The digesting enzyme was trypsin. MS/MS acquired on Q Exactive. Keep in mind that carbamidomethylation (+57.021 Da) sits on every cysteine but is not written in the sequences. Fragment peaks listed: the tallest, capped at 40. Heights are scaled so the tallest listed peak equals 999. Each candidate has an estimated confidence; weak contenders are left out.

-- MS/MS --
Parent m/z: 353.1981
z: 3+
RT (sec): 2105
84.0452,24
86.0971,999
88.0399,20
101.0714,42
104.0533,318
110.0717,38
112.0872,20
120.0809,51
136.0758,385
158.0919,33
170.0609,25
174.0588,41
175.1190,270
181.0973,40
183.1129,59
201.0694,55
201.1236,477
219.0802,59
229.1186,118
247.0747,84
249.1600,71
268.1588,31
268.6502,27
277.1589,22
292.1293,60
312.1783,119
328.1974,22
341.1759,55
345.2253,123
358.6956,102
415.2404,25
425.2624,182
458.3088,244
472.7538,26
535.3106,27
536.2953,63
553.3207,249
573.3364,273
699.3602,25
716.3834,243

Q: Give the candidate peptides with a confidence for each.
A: IDLYQLHR [almost certain, 99%]

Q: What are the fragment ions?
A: Imm-Q-NH3 (84.05); Imm-L/I (86.10); Imm-D (88.04); Imm-Q (101.07); Imm-H (110.07); Imm-R-NH3 (112.09); Imm-Y (136.08); y(1)-NH3 (158.09); y(1) (175.12); a(2) (201.12); b(2) (229.12); y(4)-NH3^2 (268.65); y(6)^3 (277.16); int. YQ (292.13); y(2) (312.18); y(5)^2 (358.70); y(6)^2 (415.24); y(3) (425.26); y(7)^2 (472.75); y(4)-H2O (535.31); y(4)-NH3 (536.30); y(4) (553.32); y(5)-NH3 (699.36); y(5) (716.38)